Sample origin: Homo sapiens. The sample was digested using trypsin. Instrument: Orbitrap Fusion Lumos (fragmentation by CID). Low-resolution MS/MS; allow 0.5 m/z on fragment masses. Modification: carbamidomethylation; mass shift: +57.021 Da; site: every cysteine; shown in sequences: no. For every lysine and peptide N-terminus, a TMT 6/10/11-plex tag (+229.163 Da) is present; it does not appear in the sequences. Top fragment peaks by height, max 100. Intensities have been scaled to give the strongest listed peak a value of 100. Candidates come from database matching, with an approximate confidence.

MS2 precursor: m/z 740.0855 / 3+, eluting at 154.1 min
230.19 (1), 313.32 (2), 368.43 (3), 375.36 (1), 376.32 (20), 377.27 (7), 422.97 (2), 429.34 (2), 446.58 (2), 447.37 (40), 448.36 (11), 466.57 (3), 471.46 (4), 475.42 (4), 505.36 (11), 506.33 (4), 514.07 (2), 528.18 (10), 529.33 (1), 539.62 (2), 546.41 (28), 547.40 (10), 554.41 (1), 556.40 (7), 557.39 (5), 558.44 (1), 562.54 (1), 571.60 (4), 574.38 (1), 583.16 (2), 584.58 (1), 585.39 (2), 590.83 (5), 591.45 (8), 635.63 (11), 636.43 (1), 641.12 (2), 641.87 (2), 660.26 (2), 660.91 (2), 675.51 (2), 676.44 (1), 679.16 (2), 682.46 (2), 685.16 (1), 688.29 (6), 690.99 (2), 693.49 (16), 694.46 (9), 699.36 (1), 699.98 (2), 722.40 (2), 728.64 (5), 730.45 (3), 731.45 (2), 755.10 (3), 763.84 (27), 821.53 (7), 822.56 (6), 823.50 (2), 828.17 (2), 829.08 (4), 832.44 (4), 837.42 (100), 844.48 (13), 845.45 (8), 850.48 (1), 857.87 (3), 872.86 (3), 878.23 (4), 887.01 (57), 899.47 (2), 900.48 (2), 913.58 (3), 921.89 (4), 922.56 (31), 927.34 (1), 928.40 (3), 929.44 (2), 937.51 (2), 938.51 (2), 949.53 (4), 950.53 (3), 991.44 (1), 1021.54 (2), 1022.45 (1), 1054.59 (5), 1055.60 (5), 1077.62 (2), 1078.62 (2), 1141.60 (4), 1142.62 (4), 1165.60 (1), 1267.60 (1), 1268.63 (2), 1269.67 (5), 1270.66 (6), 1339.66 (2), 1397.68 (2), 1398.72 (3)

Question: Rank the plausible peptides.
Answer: FQPQNPLSGAQQFVAK
Estimated confidence: 99%
Lower-ranked matches: none in contention

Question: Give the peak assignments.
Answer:
  376.32 y1
  447.37 y2
  546.41 y3
  693.49 y4
  821.53 y5
  949.53 y6
  475.42 y6++
  1077.62 y8
  505.36 b2
  730.45 b4
  844.48 b5
  1054.59 b7
  1141.60 b8
  1269.67 b10
  635.63 b10++
  763.84 b12++
  837.42 b13++
  429.34 y2-H2O
  675.51 y4-H2O
  590.83 b9-H2O++
  448.36 y2 isotope
  506.33 b2 isotope
  547.40 y3 isotope
  694.46 y4 isotope
  731.45 b4 isotope
  845.45 b5 isotope
  950.53 y6 isotope

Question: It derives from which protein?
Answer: Transcriptional adapter 1 (TADA1, Q96BN2), residues 113 to 128.